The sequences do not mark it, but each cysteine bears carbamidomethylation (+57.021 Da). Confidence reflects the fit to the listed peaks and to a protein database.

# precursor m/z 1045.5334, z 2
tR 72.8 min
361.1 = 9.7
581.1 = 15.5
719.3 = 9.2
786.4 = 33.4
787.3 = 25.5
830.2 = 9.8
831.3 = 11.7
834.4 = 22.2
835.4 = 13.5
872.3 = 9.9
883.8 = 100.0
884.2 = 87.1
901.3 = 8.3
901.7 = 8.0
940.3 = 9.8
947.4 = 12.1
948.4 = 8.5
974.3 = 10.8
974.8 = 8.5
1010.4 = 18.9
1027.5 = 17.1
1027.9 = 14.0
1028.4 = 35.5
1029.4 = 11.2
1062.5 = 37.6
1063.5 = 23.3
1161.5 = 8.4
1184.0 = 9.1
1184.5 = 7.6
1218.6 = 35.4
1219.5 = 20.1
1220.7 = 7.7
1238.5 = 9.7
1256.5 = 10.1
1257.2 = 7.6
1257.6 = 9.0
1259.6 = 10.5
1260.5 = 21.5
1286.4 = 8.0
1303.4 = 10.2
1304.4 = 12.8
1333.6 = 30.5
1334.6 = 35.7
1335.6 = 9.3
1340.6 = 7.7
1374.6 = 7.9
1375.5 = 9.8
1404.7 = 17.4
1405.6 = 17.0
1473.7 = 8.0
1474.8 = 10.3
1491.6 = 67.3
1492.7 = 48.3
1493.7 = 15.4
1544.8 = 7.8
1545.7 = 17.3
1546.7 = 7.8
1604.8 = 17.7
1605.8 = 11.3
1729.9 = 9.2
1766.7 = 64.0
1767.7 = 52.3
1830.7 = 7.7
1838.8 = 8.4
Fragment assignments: 361.1 y3 +TLK, 719.3 y7, 834.4 y8 +D, 947.4 y9 +I, 1062.5 y10 +D, 1161.5 y11 +V, 1218.6 y12 +G, 1333.6 y13 +D, 1404.7 y14 +A, 1491.6 y15 +S, 1604.8 y16 +I, 974.3 y20^2, 872.3 b10, 1028.4 b12 +GV, 1256.5 b14 +DI, 1830.7 b20, 1473.7 y15-18, 1010.4 b12-18, 1238.5 b14-18, 581.1 b7-18 or y11^2, 901.3 a11 or y19-18^2, 835.4 y8+i, 948.4 y9+i, 1029.4 b12+i, 1063.5 y10+i, 1219.5 y12+i, 1405.6 y14+i, 1492.7 y15+i, 1605.8 y16+i
Interpretation: AAQGGTISADGVDIDGTTVTLK
Certainty: very high, 99%
Alternatives: none
Modifications: none
Molecular formula: C87H148N24O35
Matched intensity: 45%
Bond coverage: 13 of 21
From protein: YdgA family protein (HLI17_06755, A0A7Y2R268)
Location: 40-61
Observed mass: 2089.052 Da
Peptide ends: one end was not made by the enzyme

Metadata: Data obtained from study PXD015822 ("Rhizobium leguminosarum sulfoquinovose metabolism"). The analysed material came from Rhizobium cf. leguminosarum. Sample details: material: whole cell lysate; treatment: sulfoquinovose. The protease used was trypsin. Measured on LTQ Orbitrap Elite (CID). The fragment scans are low resolution (about ±0.5 m/z).